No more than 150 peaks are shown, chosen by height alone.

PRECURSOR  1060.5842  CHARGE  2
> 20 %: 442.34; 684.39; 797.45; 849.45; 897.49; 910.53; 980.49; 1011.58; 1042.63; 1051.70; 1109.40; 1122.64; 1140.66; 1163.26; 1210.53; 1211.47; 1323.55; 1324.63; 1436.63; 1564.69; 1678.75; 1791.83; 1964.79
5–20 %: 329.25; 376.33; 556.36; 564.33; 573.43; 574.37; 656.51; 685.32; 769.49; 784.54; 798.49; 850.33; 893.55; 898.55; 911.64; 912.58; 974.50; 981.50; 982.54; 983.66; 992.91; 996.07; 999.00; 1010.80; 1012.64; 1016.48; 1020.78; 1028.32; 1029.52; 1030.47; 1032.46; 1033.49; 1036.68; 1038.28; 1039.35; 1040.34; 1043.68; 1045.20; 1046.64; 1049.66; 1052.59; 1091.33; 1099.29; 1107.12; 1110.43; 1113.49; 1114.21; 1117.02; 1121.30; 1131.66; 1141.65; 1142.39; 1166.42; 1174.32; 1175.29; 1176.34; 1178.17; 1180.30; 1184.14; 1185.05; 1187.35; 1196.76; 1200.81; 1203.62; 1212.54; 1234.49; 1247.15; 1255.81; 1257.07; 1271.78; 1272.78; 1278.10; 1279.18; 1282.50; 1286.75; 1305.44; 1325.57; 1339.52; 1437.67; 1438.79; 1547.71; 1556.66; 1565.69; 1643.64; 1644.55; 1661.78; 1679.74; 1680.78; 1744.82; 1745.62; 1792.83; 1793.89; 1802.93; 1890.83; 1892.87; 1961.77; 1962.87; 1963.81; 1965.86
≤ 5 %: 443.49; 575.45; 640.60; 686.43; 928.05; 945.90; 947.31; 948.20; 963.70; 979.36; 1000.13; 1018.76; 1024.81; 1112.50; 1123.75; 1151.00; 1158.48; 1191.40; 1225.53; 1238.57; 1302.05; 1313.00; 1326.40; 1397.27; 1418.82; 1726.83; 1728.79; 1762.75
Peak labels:
1323.55,y10
1210.53,y9
797.45,b5
980.49,y7
910.53,b6
684.39,b4
1109.40,y8
1436.63,y11
1140.66,b8
1791.83,y14
1211.47,y9 13C
1011.58,b7
1324.63,y10 13C
1051.70,parent-H2O++
1678.75,y13
849.45,y6
442.34,b2
1564.69,y12
1122.64,b8-H2O
981.50,y7 13C
1110.43,y8 13C
798.49,b5 13C
556.36,b3
911.64,b6 13C
1679.74,y13 13C
376.33,y1
329.25,b1
1271.78,b9
1792.83,y14 13C
685.32,b4 13C
1437.67,y11 13C
769.49,a5
1556.66,b12
1012.64,b7 13C
1141.65,b8 13C
1547.71,y12-NH3
1643.64,b13
1272.78,b9 13C
893.55,b6-NH3
1661.78,y13-NH3
564.33,y3
850.33,y6 13C
1644.55,b13 13C
1565.69,y12 13C
1744.82,b14
1726.83,b14-H2O
443.49,b2 13C
ID: [+229.1629]-VINQILTEMD[-18.0106]GMSTK[+229.1629], 0.85
Elemental formula: C86[13C]8H160N20[15N]2O28S2
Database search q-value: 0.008
Source protein: Transitional endoplasmic reticulum ATPase (Vcp, Q01853)
Location: 600-614
Taxon: Mus musculus

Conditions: Origin (species): Mus musculus. Cleavage enzyme: trypsin. The instrument was LTQ Orbitrap Velos, and the fragmentation method was CID. Expect fragment mass errors of up to 0.5 m/z.